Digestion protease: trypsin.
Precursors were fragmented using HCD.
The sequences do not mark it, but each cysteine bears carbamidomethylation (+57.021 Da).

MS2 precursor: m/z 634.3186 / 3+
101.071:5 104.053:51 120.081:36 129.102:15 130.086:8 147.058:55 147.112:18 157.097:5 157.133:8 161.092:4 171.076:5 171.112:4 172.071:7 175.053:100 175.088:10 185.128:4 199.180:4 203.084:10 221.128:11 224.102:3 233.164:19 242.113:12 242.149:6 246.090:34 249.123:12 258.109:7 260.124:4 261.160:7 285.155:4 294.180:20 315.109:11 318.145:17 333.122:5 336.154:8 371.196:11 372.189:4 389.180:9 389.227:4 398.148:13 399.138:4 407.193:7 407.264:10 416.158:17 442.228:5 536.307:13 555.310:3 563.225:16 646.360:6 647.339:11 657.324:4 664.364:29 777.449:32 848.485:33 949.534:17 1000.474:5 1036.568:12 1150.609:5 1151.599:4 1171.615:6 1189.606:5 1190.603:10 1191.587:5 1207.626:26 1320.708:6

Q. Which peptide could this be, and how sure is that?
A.
1. [Carbamyl]-MASTFIGNSTAIQELFK: secure

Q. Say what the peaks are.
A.
imm. Q	101.071
imm. M	104.053
imm. F	120.081
y1-18	129.102
y1-17	130.086
a1	147.058
y1	147.112
internal AI-28	157.133
internal IG	171.112
internal GN	172.071
b1	175.053
internal AI	185.128
internal TF-28	221.128
internal FI-28	233.164
internal AST-18	242.113
internal IQ	242.149
b2	246.090
internal TF	249.123
internal QE	258.109
internal AST	260.124
internal FI	261.160
internal IGN	285.155
y2	294.180
b3-18	315.109
internal STF-18	318.145
b3	333.122
internal STF	336.154
internal IGNS	372.189
y6^2+	389.227
internal ASTF	407.193
y3	407.264
b4-18	416.158
internal AIQE	442.228
y4	536.307
b5-18	563.225
y5-18	646.360
y5-17	647.339
y5	664.364
y6	777.449
y7	848.485
y8	949.534
y9	1036.568
y10	1150.609
y11-17	1190.603
y11	1207.626
y12	1320.708